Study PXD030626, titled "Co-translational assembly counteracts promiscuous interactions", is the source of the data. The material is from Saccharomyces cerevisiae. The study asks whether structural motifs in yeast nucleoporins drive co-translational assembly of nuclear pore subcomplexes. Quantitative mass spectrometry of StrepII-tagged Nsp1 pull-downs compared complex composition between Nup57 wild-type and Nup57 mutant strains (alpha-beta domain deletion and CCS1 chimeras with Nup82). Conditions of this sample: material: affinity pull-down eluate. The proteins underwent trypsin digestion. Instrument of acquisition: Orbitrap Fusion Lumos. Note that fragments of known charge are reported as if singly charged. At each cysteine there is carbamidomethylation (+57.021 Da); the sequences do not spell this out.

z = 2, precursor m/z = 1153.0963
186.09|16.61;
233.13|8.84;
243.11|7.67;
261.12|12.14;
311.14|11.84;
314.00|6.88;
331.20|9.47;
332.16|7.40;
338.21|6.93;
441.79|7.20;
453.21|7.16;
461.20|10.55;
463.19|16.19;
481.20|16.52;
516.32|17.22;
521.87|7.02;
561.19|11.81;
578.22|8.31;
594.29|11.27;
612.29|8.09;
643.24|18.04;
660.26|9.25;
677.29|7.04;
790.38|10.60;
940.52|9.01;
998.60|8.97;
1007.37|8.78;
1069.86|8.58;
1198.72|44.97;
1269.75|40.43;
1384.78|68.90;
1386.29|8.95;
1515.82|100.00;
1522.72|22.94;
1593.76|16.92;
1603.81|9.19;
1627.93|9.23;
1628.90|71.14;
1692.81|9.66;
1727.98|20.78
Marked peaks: 243.11 NQ internal, 516.32 y4, 561.19 b5-NH3, 578.22 b5, 660.26 b6-NH3, 677.29 b6, 790.38 b7, 998.60 y8, 1198.72 y10, 1269.75 y11, 1384.78 y12, 1515.82 y13, 1628.90 y14, 1727.98 y15
Proposed peptide: GYDNQVIMN(+0.98)ASLQQLIEVLR
Estimated probability: 90%
Modifications: deamidation on N9 | Formula: C100H165N27O33S | Calculated monoisotopic mass: 2304.1784 Da | Precursor mass error: -0.1 ppm | Bond coverage: 8 of 19 | From protein: Acetyl-CoA carboxylase (ACC1, Q00955) | Taxon: Saccharomyces cerevisiae | Order taken from the database: G1-Q5, S11-L12, Q13-I16, E17-R20